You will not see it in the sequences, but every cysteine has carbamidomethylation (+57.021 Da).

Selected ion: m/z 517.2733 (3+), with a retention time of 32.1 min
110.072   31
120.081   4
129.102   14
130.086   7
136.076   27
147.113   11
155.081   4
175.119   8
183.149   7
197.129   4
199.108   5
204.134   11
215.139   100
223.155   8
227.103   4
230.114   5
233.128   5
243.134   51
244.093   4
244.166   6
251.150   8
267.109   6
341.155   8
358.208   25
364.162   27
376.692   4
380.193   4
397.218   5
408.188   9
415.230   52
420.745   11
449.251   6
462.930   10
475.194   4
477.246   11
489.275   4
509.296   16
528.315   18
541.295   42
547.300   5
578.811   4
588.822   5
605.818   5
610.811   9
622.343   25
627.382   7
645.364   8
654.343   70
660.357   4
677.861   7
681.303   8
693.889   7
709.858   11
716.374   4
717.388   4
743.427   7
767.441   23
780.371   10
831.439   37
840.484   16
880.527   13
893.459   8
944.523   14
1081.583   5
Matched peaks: y1 147.113, y2 204.134, y4 358.208, y5 415.230, y6 528.315, y7 627.382, y9 831.439, y10 944.523, y11 1081.583, y11^2 541.295, y12^2 605.818, y13^2 654.343, b2 243.134, y1-H2O 129.102, y1-NH3 130.086, y9-CH4SO 767.441, y10-CH4SO 880.527, y11-CH4SO^2 509.296, y13-CH4SO^2 622.343, y14-H2O^2 709.858, a2 215.139, internal GP 155.081, internal EP-CO 199.108, internal HI-CO 223.155, internal EP 227.103, internal HI 251.150, internal EH 267.109, internal PEH 364.162, internal EHI 380.193, internal PEHI 477.246, internal PEHIGM[Oxidation] 681.303, H immonium 110.072
Likeliest peptide: IEPEHIGM[Oxidation]VIGPGGK (secure)
Mods: oxidation on M8 | Formula: C68H112N18O21S | Calculated mass: 1548.7970 Da | Precursor error: +0.7 ppm | Cleavages seen: 11 of 14 | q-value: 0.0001 | Observed mass: 1548.798 Da

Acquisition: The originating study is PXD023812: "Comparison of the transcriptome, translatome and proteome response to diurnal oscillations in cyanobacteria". The sample was taken from Synechocystis sp. PCC 6803 substr. GT-I. Recorded for this sample: strain: PCC 6803 substrain GT-I; material: cells; medium: BG-11; setting: turbidostat photobioreactor, artificial day-night light regime, 7% CO2. Protease for the digest: trypsin. Spectra from Q Exactive HF, fragmentation method HCD.